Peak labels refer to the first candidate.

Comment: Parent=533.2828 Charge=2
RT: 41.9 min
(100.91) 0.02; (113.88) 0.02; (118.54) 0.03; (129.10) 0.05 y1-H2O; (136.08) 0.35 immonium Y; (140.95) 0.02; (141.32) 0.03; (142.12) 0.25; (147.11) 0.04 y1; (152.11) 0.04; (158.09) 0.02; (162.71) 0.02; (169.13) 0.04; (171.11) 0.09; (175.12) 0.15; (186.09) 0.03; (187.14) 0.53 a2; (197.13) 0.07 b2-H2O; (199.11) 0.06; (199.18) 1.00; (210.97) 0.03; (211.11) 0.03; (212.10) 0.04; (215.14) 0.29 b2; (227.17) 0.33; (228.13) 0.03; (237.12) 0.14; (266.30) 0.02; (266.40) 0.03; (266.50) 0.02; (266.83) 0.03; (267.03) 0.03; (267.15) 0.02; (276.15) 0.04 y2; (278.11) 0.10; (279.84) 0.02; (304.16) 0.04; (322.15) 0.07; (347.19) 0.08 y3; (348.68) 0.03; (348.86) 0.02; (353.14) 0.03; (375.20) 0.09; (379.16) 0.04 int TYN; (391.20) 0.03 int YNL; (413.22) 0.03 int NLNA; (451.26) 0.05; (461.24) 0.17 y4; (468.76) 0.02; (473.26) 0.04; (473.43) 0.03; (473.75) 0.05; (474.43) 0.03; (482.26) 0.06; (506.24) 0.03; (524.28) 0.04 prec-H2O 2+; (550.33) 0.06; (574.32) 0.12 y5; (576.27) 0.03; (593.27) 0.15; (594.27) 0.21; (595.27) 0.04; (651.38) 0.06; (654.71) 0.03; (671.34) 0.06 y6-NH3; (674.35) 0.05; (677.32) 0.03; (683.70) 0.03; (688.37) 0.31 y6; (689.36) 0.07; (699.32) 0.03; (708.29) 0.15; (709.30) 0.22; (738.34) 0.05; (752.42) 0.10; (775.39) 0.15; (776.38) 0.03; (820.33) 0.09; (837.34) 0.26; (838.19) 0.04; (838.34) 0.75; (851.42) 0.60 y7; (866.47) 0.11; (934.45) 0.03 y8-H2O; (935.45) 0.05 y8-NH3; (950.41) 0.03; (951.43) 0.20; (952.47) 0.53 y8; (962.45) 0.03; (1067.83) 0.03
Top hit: ITYNLNAEK
Confidence in the match: 99%
Formula: C47H76N12O16
Calculated monoisotopic mass: 1064.5502 Da
Matched intensity: 35%
Backbone bonds with an ion: 8 of 8
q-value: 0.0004
Taxon: Marchantia polymorpha
Residues whose order the peaks leave open: none
Likely co-fragmented peptide: LLEDSMAER (2+, m/z 532.26): y1 175.12, b2 227.17, y2 304.16, y3 375.20, y4 506.24, y5 593.27, y6 708.29, y7 837.34

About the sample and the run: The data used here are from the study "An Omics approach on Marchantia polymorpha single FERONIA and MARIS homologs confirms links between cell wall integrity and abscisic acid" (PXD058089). The sample was prepared from Marchantia polymorpha. The sample: run type: fraction series; material: thallus with rhizoids; pooled conditions: Tak-1, Tak-2, Mpfer-1, Mpmri-1; extract: strong cation exchange fractionation; fraction: SCX fraction 5. The digestion used trypsin. Instrument: Q Exactive Plus; fragmentation: HCD.